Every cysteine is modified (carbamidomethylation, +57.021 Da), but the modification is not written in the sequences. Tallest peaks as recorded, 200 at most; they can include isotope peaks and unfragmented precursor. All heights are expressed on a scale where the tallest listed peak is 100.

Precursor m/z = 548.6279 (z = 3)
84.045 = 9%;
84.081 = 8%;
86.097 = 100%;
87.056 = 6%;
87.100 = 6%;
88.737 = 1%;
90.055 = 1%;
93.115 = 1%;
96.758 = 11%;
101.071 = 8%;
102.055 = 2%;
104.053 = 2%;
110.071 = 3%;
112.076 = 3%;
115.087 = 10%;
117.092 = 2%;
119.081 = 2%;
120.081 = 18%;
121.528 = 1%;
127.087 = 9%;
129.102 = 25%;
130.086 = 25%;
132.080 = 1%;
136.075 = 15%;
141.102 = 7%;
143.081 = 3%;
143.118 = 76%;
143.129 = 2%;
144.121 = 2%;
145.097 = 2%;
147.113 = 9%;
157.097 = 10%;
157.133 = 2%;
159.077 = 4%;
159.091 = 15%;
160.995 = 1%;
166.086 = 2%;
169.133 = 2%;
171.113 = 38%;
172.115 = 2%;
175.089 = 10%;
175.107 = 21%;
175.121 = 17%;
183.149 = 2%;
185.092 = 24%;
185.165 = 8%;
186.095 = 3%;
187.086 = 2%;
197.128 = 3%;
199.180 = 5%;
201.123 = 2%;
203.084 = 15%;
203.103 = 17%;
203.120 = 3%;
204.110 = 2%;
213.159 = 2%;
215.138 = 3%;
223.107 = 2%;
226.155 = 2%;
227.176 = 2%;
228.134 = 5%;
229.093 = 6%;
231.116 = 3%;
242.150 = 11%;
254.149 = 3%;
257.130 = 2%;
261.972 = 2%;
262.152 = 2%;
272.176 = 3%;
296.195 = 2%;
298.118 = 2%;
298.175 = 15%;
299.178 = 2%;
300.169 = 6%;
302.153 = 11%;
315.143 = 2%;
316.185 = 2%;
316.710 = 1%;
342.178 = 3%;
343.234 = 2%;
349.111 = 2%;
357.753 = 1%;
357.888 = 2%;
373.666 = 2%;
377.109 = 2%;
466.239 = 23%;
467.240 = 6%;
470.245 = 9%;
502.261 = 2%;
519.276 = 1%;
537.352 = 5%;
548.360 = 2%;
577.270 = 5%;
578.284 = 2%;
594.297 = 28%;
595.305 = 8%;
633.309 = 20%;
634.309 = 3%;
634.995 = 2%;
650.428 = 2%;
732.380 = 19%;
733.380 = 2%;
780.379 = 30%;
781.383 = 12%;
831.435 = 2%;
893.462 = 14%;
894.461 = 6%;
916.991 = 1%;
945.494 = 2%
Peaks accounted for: [(175.121, "y1"), (470.245, "y4"), (633.309, "y5"), (732.380, "y6"), (831.435, "y7"), (945.494, "y8"), (171.113, "b2"), (242.150, "b3"), (143.118, "a2"), (302.153, "int(VAM)"), (342.178, "int(LNN)"), (86.097, "imm(L/I)"), (87.056, "imm(N)"), (104.053, "imm(M)"), (110.071, "imm(H)"), (136.075, "imm(Y)"), (87.100, "imm(L/I) isotope"), (144.121, "a2 isotope"), (172.115, "b2 isotope"), (634.309, "y5 isotope"), (733.380, "y6 isotope")]
Assignment: AVAMVLNNVVYGTHR
Certainty: 99%
Not ruled out: none found
Molecular formula: C72H118N22O20S | Error: +0.3 ppm | Matched intensity: 39% | Bond coverage: 8 of 14 | Source protein: Metallo-beta-lactamase domain-containing protein (TRIADDRAFT_37642, B3RTI2) | Protein positions: 475-489 | Order not fixed by the main ion series: A1-V2, M4-N7, G12-H14
Probable co-eluting peptide: TTLWQGFSR, 2+, precursor 548.28. Ions: b2 203.103, y2 262.152, b3 316.185, y4 466.239, y5 594.297, y6 780.379, y7 893.462

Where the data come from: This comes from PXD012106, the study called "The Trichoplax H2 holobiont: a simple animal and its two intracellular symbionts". The sample was prepared from Trichoplax sp. H2. Experimental condition: material: whole animals. Peptides were produced with trypsin as the protease. Mass spectrometer: Q Exactive. Fragmentation method: HCD.